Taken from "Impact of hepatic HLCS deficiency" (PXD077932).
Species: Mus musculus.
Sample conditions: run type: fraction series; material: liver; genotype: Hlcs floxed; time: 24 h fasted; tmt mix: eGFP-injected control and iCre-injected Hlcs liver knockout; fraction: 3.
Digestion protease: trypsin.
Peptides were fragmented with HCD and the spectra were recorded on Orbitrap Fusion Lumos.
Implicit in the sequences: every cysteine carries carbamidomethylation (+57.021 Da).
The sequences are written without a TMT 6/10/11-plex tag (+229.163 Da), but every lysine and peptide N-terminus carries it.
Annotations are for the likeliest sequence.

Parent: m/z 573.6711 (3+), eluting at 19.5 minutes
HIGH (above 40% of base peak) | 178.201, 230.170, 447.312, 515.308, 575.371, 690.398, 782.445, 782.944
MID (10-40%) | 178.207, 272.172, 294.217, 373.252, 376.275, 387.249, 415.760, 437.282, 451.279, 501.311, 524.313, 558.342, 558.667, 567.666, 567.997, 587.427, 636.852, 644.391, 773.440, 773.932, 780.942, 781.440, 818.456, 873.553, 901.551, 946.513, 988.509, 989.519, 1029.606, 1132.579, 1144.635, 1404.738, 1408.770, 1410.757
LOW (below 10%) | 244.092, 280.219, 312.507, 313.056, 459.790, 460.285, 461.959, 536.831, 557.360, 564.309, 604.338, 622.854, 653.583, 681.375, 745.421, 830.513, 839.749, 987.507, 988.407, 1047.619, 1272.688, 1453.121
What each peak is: 376.275 = y1+ +K, 447.312 = y2+ +A, 575.371 = y3+ +Q, 690.398 = y4+ +N(+0.98), 818.456 = y5+ +Q, 946.513 = y7+ +GA, 1132.579 = y9+ +GE, 587.427 = b1+ +K, 294.217 = b1++, 387.249 = b3++ +GE, 830.513 = b4+ +G, 415.760 = b4++, 901.551 = b5+ +A, 451.279 = b5++, 1029.606 = b6+ +Q, 515.308 = b6++, 1144.635 = b7+ +N(+0.98), 1272.688 = b8+ +Q, 636.852 = b8++, 557.360 = y3-H2O+, 558.342 = y3-NH3+, 564.309 = b7-NH3++, 873.553 = a5+, 567.666 = p-H2O+++, 567.997 = p-NH3+++, 244.092 = internal QN(+0.98), 230.170 = intact tag
Proposed peptide: KGEGAQN(+0.98)QAK (0.99)
Formula: C65[13C]12H130N17[15N]3O23; Calculated mass: 1717.9931 Da; Error: -1.0 ppm; Intensity explained: 48%; Protein's organism: Mus musculus; Order not fixed by the main ion series: G2-E3